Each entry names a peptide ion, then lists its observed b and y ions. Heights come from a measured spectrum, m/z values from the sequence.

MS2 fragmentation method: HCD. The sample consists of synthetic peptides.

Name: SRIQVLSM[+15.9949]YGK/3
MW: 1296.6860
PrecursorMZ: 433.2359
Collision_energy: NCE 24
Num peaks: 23
147.11 39 y1
204.13 41 y2
243.15 180 b4 2+
244.14 38 b2
257.62 5 y4 2+
292.68 88 b5 2+
301.14 65 y5 2+
349.22 17 b6 2+
357.22 76 b3
357.68 90 y6 2+
367.20 110 y3
392.74 12 b7 2+
471.24 6 y8 2+
485.28 657 b4
514.23 83 y4
527.78 16 y9 2+
576.30 6 b10 2+
584.35 866 b5
601.27 999 y5
605.83 8 y10 2+
697.44 46 b6
714.35 401 y6
813.42 71 y7

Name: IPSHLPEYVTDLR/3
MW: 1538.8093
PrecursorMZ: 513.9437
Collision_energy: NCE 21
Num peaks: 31
175.12 11 y1
211.14 30 b2
252.64 69 y4 2+
274.66 11 b5 2+
288.20 358 y2
302.18 124 y5 2+
323.19 15 b6 2+
383.71 86 y6 2+
387.71 153 b7 2+
403.23 110 y3
435.24 121 b4
448.23 15 y7 2+
469.24 257 b8 2+
496.76 241 y8 2+
504.28 719 y4
518.78 203 b9 2+
548.32 132 b5
553.30 23 y9 2+
569.30 38 b10 2+
603.35 283 y5
621.83 33 y10 2+
626.81 140 b11 2+
665.34 122 y11 2+
713.87 999 y12 2+
766.41 135 y6
774.41 144 b7
895.45 22 y7
937.48 226 b8
992.50 101 y8
1036.55 29 b9
1105.59 12 y9

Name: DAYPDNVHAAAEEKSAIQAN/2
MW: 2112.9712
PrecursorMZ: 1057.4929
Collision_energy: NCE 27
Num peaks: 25
133.06 122 y1
332.16 185 y3
350.13 87 b3
445.24 81 y4
670.33 55 y13 2+
731.40 81 y7
775.33 181 b7
776.89 70 y15 2+
799.86 72 b15 2+
835.38 142 b16 2+
860.45 138 y8
882.93 999 y17 2+
891.92 103 b17 2+
912.38 214 b8
955.95 220 b18 2+
964.46 220 y18 2+
983.42 240 b9
999.98 260 y19 2+
1054.46 169 b10
1060.53 86 y10
1125.50 93 b11
1131.56 107 y11
1202.60 83 y12
1254.54 63 b12
1339.66 120 y13

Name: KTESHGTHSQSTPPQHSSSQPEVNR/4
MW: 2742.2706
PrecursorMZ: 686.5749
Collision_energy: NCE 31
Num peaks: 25
175.12 54 y1
388.23 107 y3
439.71 122 b8 2+
483.23 139 b9 2+
547.25 268 b10 2+
570.77 403 y10 2+
580.94 250 b16 3+
609.95 367 b17 3+
614.33 999 y5
641.29 355 b12 2+
668.32 159 y18 3+
683.33 199 y12 2+
731.86 900 y13 2+
742.38 106 y6
766.69 160 y21 3+
782.38 130 y14 2+
795.70 172 y22 3+
802.38 651 b15 2+
829.42 354 y7
872.40 457 y24 3+
878.41 101 b8
916.45 738 y8
933.44 172 y17 2+
1003.48 804 y9
1140.54 152 y10

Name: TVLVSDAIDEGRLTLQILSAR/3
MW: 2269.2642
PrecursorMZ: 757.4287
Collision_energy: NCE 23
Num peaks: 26
175.12 23 y1
201.12 432 b2
314.21 320 b3
333.19 29 y3
413.28 126 b4
446.27 33 y4
500.31 34 b5
614.38 41 y11 2+
615.33 20 b6
628.83 20 b12 2+
678.90 42 y12 2+
686.37 43 b7
687.41 30 y6
735.89 26 b14 2+
736.41 139 y13 2+
792.96 86 y14 2+
799.46 28 b8
800.50 19 y7
828.48 115 y15 2+
856.46 38 b16 2+
885.99 182 y16 2+
913.01 36 b17 2+
929.51 944 y17 2+
979.04 560 y18 2+
1013.06 35 b19 2+
1035.58 999 y19 2+

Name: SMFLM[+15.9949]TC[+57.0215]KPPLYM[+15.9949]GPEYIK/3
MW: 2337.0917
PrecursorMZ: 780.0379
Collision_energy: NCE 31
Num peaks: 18
147.11 367 y1
219.08 972 b2
260.20 113 y2
366.15 801 b3
423.26 68 y3
565.28 72 y9 2+
662.34 649 y11 2+
706.38 436 y6
726.38 189 y12 2+
806.40 201 y13 2+
853.41 289 y7
856.92 310 y14 2+
930.44 692 y15 2+
986.98 307 y16 2+
1016.48 305 y8
1060.52 116 y17 2+
1226.61 275 y10
1323.67 999 y11

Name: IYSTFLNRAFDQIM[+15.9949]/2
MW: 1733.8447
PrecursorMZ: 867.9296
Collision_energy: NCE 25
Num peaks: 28
166.05 999 y1
277.15 384 b2
279.14 731 y2
364.19 126 b3
407.20 126 y3
522.22 216 y4
612.30 94 b5
664.84 54 b11 2+
669.29 70 y5
686.34 39 y11 2+
725.39 50 b6
728.86 448 b12 2+
729.86 144 y12 2+
740.33 58 y6
785.41 178 b13 2+
811.39 58 y13 2+
896.43 84 y7
995.53 141 b8
1010.47 245 y8
1066.57 175 b9
1123.56 235 y9
1213.64 315 b10
1270.62 138 y10
1328.66 239 b11
1371.67 72 y11
1456.72 350 b12
1458.70 263 y12
1569.81 209 b13

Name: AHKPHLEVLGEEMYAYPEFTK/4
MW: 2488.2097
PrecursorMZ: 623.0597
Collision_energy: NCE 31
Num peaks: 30
113.07 6 b3 3+
147.11 80 y1
209.10 198 b2
248.16 37 y2
311.17 135 y5 2+
337.20 34 b3
392.70 62 y6 2+
395.23 115 y3
407.22 15 b7 2+
456.76 47 b8 2+
509.75 41 y8 2+
513.30 126 b9 2+
524.27 49 y4
541.81 79 b10 2+
545.60 14 b14 3+
571.31 17 b5
606.33 329 b11 2+
621.32 809 y5
670.85 999 b12 2+
736.37 486 b13 2+
784.39 318 y6
813.44 46 b7
817.90 120 b14 2+
853.42 127 b15 2+
855.42 328 y7
912.51 28 b8
1018.49 135 y8
1025.59 24 b9
1211.65 20 b11
1340.70 36 b12

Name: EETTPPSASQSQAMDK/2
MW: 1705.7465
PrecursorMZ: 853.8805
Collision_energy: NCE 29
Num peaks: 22
147.11 14 y1
259.09 48 b2
262.14 21 y2
360.14 32 b3
393.18 18 y3
461.19 15 b4
464.22 20 y4
575.26 60 y11 2+
592.28 9 y5
623.79 999 y12 2+
655.29 4 b6
674.31 29 y13 2+
679.31 21 y6
807.37 10 y7
813.36 7 b8
894.40 51 y8
965.44 31 y9
1052.47 37 y10
1149.52 127 y11
1246.57 436 y12
1347.62 21 y13
1448.67 11 y14

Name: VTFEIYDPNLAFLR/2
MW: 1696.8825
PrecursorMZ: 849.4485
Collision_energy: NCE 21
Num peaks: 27
175.12 37 y1
201.12 53 b2
288.20 82 y2
348.19 32 b3
435.27 98 y3
477.23 435 b4
506.31 93 y4
590.32 420 b5
611.33 35 y10 2+
619.39 18 y5
675.86 17 y11 2+
733.44 17 y6
749.39 226 y12 2+
753.38 159 b6
799.91 32 y13 2+
830.49 651 y7
868.41 221 b7
945.52 512 y8
1079.50 11 b9
1108.58 999 y9
1192.59 30 b10
1221.66 260 y10
1263.63 35 b11
1350.71 97 y11
1410.69 20 b12
1497.77 33 y12
1523.78 10 b13